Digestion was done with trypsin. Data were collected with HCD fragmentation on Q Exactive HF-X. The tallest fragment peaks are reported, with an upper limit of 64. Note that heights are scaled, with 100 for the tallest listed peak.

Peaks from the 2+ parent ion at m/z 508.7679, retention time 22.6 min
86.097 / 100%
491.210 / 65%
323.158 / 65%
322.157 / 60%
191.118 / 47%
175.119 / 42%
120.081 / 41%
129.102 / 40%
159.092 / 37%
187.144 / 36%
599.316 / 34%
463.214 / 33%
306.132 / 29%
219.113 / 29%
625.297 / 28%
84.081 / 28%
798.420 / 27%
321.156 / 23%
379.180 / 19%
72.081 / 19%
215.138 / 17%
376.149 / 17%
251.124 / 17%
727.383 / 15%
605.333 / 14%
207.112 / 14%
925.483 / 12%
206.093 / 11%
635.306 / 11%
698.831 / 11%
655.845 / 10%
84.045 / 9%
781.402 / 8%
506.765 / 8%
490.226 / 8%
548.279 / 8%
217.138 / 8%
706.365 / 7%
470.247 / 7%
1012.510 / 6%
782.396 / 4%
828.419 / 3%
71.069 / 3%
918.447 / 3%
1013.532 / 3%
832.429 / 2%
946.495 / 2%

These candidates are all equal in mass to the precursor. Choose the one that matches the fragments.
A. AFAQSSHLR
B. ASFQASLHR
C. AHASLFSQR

A - AFAQSSHLR.

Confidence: 95%
Peaks accounted for: y1 175.119 | y5 599.316 | y6 727.383 | y7 798.420 | b2 219.113 | y7-NH3 781.402 | a2 191.118 | Imm-Q-NH3 84.045 | Imm-L/I 86.097 | Imm-F 120.081